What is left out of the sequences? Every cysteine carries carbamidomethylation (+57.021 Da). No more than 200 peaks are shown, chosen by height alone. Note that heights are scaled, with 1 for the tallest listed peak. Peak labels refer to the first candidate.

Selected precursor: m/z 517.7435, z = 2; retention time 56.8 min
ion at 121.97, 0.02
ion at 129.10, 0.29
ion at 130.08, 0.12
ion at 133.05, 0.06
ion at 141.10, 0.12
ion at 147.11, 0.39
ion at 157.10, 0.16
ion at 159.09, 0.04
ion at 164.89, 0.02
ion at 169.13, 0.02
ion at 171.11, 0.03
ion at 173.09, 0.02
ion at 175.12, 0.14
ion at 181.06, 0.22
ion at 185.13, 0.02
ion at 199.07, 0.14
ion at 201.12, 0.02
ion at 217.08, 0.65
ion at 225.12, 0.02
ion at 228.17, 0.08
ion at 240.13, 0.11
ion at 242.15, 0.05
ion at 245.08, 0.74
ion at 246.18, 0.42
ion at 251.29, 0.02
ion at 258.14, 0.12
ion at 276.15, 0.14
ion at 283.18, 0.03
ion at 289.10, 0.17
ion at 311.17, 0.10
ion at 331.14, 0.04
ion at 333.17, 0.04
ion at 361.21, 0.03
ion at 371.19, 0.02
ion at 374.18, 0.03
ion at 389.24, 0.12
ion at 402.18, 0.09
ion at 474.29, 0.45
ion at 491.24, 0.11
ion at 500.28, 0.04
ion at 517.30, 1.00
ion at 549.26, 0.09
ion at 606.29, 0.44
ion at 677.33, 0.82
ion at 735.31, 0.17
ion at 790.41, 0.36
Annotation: 147.11: y1 +K; 276.15: y2 +E; 389.24: y3 +I; 549.26: y4 +C; 606.29: y5 +G; 677.33: y6 +A; 790.41: y7 +I; 245.08: b2 +DE; 129.10: y1-H2O; 130.08: y1-NH3; 258.14: y2-H2O; 217.08: a2; 185.13: int IA; 242.15: int IAG; 289.10: int AGC; 331.14: int GCI; 371.19: int EIAG; 402.18: int IAGC
Likeliest peptide: DEIAGCIEK
Certainty: 99%
Not ruled out: none close
Modified residues: only the fixed ones; Elemental formula: C42H71N11O17S; Calculated mass: 1033.4750 Da; Precursor error: -2.5 ppm; Matched intensity: 56%; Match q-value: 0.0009; Protein match: 26S proteasome non-ATPase regulatory subunit 8 (PSMD8, P48556); Measured neutral mass: 1033.472 Da; Residues the ladder does not order: D1-E2

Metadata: The sample analysed here came from Homo sapiens. Peptides were generated by digestion with trypsin. The mass spectrometer used for acquisition was Q Exactive.